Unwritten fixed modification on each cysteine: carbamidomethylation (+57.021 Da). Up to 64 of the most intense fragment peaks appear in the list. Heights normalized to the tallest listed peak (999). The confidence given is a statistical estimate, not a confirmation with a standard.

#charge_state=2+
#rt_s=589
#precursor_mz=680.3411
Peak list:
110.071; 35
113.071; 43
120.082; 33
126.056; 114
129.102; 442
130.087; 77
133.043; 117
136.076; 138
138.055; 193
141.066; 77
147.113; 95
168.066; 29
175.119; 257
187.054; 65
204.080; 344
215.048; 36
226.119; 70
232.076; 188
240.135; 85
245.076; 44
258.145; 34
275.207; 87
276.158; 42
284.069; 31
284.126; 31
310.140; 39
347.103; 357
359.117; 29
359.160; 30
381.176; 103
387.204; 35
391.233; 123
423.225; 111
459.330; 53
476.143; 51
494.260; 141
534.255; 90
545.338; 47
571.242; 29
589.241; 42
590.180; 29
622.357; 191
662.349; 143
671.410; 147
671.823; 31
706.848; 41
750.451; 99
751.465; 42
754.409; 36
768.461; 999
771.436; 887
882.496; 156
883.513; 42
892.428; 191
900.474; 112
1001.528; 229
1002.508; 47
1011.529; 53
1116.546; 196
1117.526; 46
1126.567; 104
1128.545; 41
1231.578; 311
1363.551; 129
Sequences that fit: {"KDDTEPEEIKR": "confident, 99%"}
Explained intensity: 27%; Protein: Heat shock protein cognate 5 (408605, A0A7M6ULL9); Location: 631-641; Organism: Apis mellifera; Observed mass: 1358.668 Da; Order not shown by the fragments: P6-E7, E8-K10
What each peak is: 175.119 is y1, 545.338 is y4, 771.436 is y6, 900.474 is y7, 1001.528 is y8, 1116.546 is y9, 1231.578 is y10, 359.160 is b3, 589.241 is b5, 754.409 is y6-17, 226.119 is b2-18, 571.242 is b5-18, 671.823 is precursor-17(2+)
Probable second peptide in the scan: CADENPPDALKK/2 at m/z 679.33, with 147.113 is y1, 232.076 is b2, 275.207 is y2, 347.103 is b3, 459.330 is y4, 476.143 is b4, 671.410 is y6, 768.461 is y7, 1126.567 is y10

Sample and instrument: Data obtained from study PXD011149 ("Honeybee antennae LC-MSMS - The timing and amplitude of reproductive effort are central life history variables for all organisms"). Species sampled: Apis mellifera. Digestion protease: trypsin. Instrument used: Q Exactive.